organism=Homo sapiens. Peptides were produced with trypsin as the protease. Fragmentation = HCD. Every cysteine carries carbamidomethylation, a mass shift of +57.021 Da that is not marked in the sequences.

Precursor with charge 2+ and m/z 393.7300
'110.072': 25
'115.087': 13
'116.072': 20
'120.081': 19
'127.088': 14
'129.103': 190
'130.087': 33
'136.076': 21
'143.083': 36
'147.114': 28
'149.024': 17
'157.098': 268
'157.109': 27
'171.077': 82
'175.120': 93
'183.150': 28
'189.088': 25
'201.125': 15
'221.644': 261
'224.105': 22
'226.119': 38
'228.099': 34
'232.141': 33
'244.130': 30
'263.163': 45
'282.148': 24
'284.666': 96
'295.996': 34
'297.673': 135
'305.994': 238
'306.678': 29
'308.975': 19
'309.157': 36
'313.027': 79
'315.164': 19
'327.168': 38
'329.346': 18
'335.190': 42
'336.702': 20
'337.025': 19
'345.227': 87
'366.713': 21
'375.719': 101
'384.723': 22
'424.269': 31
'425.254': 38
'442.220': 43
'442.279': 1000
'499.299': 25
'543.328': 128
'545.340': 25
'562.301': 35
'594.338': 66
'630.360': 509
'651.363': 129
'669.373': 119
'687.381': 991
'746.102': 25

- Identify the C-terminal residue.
  The residue is arginine (R).

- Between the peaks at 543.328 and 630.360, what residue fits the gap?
  Observed 87.032, residue mass 87.032, matched to serine (S).

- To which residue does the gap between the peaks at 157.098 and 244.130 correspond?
  Difference 87.032, in line with serine (S) (residue mass 87.032).

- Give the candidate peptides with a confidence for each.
  VGSTPLGR
Conf.: confident, 99%

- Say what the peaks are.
  y1 = 175.12 | y2 = 232.14 | y3 = 345.23 | y4 = 442.28 | y4^2 = 221.64 | y5 = 543.33 | y6 = 630.36 | y7 = 687.38 | b2 = 157.10 | b3 = 244.13 | y1-H2O = 157.11 | y4-H2O = 424.27 | y4-NH3 = 425.25 | y5-H2O^2 = 263.16 | y6-H2O^2 = 306.68 | y7-H2O = 669.37 | y7-H2O^2 = 335.19 | b3-H2O = 226.12 | b4-H2O = 327.17 | a2 = 129.10 | parent-H2O^2 = 384.72 | internal ST-H2O = 171.08 | internal ST = 189.09

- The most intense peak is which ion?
  You are looking at y4 at m/z 442.279, which corresponds to the last 4 residues (PLGR), charge 1+.

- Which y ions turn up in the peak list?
  y1, y2, y3, y4, y5, y6 and y7.

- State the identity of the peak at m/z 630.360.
  The signal at m/z 630.360 is annotated y6: the last 6 residues (STPLGR), charge 1+.